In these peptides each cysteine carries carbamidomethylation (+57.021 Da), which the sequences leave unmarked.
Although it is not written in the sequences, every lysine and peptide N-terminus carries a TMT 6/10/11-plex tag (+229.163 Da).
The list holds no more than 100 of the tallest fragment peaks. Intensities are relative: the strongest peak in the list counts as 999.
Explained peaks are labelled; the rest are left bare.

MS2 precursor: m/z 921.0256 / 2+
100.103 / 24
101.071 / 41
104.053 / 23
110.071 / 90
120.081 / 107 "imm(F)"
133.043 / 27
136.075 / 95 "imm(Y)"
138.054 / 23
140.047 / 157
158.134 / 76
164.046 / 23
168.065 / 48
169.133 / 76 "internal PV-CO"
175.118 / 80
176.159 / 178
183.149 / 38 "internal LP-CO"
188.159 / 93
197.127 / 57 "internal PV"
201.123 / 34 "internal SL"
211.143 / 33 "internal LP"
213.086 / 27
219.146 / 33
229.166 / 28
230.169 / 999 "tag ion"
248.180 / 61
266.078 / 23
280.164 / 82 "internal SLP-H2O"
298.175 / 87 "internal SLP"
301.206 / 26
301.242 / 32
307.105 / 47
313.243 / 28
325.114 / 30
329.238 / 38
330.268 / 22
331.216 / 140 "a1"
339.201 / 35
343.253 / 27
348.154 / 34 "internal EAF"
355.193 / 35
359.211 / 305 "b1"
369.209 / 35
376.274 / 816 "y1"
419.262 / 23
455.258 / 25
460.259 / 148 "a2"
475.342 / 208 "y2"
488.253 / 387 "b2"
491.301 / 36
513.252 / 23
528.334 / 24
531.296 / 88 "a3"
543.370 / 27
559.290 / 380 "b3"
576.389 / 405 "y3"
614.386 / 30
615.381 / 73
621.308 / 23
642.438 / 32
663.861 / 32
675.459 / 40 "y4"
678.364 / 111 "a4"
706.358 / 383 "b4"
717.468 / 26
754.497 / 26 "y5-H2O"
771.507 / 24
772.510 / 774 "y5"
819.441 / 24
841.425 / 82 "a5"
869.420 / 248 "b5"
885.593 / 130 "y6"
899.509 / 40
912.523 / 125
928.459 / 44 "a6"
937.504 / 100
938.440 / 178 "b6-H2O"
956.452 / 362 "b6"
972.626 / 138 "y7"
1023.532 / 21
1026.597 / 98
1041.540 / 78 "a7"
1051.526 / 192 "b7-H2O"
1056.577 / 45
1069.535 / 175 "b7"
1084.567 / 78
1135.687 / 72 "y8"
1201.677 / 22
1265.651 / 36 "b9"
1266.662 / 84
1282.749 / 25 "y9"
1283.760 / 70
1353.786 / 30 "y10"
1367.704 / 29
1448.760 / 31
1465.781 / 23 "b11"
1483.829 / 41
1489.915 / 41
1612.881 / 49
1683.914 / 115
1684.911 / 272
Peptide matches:
  EEAFYSLPVTVK | very high
Chemical formula: C81[13C]8H139N15[15N]2O24
Error: -1.2 ppm
Intensity explained: 71%
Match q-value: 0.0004

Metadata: Source organism: Nematostella vectensis. The sample: material: decellularized mesoglea (extracellular matrix). The digestion used trypsin. Source instrument: Q Exactive.